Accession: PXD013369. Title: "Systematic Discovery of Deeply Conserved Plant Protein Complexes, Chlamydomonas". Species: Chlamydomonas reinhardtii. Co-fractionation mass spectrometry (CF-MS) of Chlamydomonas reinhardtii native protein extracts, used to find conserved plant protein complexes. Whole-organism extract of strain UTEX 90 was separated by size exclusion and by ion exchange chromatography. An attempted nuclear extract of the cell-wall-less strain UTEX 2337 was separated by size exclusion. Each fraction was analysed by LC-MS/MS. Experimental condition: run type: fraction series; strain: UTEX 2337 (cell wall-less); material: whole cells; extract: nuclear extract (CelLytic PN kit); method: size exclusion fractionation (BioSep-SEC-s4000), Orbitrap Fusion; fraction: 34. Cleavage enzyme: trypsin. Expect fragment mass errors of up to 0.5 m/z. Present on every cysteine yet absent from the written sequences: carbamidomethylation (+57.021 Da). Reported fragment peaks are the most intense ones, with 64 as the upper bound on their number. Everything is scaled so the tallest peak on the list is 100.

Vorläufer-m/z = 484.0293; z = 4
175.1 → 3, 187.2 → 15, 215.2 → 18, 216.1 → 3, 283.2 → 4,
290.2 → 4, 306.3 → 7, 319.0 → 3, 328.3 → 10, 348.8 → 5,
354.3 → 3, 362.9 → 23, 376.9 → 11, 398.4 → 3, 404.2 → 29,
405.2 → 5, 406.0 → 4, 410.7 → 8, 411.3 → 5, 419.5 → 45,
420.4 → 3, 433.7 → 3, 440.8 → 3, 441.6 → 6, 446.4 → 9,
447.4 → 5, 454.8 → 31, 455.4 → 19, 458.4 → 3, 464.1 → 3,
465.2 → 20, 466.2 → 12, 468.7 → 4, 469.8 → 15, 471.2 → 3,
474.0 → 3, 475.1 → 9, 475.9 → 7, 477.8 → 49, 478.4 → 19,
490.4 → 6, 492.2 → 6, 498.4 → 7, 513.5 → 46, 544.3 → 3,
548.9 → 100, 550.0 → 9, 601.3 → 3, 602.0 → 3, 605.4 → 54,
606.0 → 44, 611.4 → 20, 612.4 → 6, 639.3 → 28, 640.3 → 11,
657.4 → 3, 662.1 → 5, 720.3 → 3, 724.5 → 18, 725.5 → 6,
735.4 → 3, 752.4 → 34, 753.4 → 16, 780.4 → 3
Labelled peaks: {"y(10)^2": 548.9, "y(11)^2": 605.4, "y(8)^2": 477.8, "y(9)^2": 513.5, "b(7)^2": 419.5, "b(8)^2": 454.8, "y(11)^3": 404.2, "b(6)^2": 362.9, "b(5)": 611.4, "b(6)": 724.5, "b(4)": 498.4, "b(5) iso1": 612.4, "b(6) iso1": 725.5, "b(9)^2": 490.4, "y(12)^2": 662.1, "y(2)": 290.2, "y(1)": 175.1}
Interpretation: RQVNLLLAAPRPINSDR
Confidence in the match: confident, 99%
PTMs: none; Calculated monoisotopic mass: 1932.1017 Da; Mass error: -7.0 ppm; Explained intensity: 52%; Bond coverage: 8 of 16; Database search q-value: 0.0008; Protein match: Uncharacterized protein (CHLRE_07g322800v5, A0A2K3DJ58); Position in protein: 199-215; Taxon: Chlamydomonas reinhardtii; Observed mass: 1932.088 Da